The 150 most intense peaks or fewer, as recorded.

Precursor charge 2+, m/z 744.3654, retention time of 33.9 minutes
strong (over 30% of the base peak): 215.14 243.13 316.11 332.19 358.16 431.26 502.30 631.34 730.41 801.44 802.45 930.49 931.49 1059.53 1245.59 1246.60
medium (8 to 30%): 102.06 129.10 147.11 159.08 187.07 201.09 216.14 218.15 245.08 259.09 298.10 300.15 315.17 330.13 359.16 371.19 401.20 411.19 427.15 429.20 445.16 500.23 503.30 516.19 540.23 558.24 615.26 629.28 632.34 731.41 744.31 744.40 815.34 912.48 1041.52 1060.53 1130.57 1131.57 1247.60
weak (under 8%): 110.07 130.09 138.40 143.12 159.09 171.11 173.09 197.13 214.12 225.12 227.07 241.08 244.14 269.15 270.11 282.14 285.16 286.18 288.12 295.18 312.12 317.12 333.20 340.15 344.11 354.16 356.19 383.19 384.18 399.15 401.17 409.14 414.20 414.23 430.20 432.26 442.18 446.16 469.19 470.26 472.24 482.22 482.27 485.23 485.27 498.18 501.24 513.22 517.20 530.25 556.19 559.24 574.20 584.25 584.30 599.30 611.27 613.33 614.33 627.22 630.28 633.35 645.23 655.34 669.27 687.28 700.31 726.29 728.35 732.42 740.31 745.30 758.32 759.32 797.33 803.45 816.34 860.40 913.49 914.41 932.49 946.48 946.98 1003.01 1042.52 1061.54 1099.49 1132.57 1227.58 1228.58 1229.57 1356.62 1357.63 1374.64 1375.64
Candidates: {"LQ(deam)DAEEAVEAVNAK": "99%"}
Modifications: deamidation on Q2
Precursor mass error: +0.8 ppm
Matched intensity: 85%
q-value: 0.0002
Protein's organism: Homo sapiens
Precursor neutral mass: 1486.716 Da
Annotation: a2 at 215.14, b3 at 358.16, y8 at 801.44, b2 at 243.13, y9 at 930.49, y6 at 631.34, y3 at 332.19, y7 at 730.41, y12 at 1245.59, y10 at 1059.53, y5 at 502.30, y12 13C at 1246.60, y8 13C at 802.45, y9 13C at 931.49, int(Q(deam)DA) at 316.11, y4 at 431.26, y10 13C at 1060.53, y7 13C at 731.41, b4 at 429.20, y11 at 1130.57, int(AE) at 201.09, y6 13C at 632.34, int(Q(deam)DAE) at 445.16, int(AEE) at 330.13, int(DA) at 187.07, y11 13C at 1131.57, int(EAV) at 300.15, imm(E) at 102.06, y3-NH3 at 315.17, int(Q(deam)D) at 245.08, y1 at 147.11, y2 at 218.15, b5 at 558.24, b3 13C at 359.16, y12 13C2 at 1247.60, int(DA-CO) at 159.08, int(AVEA) at 371.19, y1-H2O at 129.10, y5 13C at 503.30, y9-H2O at 912.48, a4 at 401.20, int(EE) at 259.09, a2 13C at 216.14, y10-H2O at 1041.52, b4-H2O at 411.19, b5-H2O at 540.23, y3 13C at 333.20, y13 at 1374.64, y6-H2O at 613.33, b2 13C at 244.14, y12-H2O 13C at 1228.58, y9 13C2 at 932.49, y4 13C at 432.26, int(AEEA) at 401.17, y10-H2O 13C at 1042.52, b7 at 758.32, b4 13C at 430.20, int(AEE-H2O) at 312.12, y13 13C at 1375.64, y10 13C2 at 1061.54, y1-NH3 at 130.09, b6 at 687.28, y8 13C2 at 803.45, int(AVN) at 285.16, a5 at 530.25, int(Q(deam)DA) 13C at 317.12, y4-NH3 at 414.23, y12-H2O at 1227.58, y11 13C2 at 1132.57, int(AE-CO) at 173.09, int(AV) at 171.11, int(EE-H2O) at 241.08, int(AVNA) at 356.19, int(EAV-H2O) at 282.14, y13-H2O at 1356.62, int(Q(deam)DAE) 13C at 446.16, int(VN) at 214.12, y6-H2O 13C at 614.33, y5-NH3 at 485.27, y7 13C2 at 732.42, int(EAVN) at 414.20, b6-H2O at 669.27, y6 13C2 at 633.35, y13-H2O 13C at 1357.63, b7-H2O at 740.31, b7 13C at 759.32, b5 13C at 559.24, b2-H2O at 225.12, int(AV-CO) at 143.12, b3-H2O at 340.15

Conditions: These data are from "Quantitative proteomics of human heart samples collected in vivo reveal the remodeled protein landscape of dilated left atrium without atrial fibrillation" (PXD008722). Organism of origin: Homo sapiens. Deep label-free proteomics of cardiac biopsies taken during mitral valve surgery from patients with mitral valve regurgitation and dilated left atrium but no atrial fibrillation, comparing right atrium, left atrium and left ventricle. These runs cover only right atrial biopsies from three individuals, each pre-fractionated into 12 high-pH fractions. Experimental condition: material: right atrium biopsy; clinical group: mitral valve regurgitation; fraction: 6. Protein cleavage by trypsin. MS instrument: Q Exactive | fragmentation: HCD.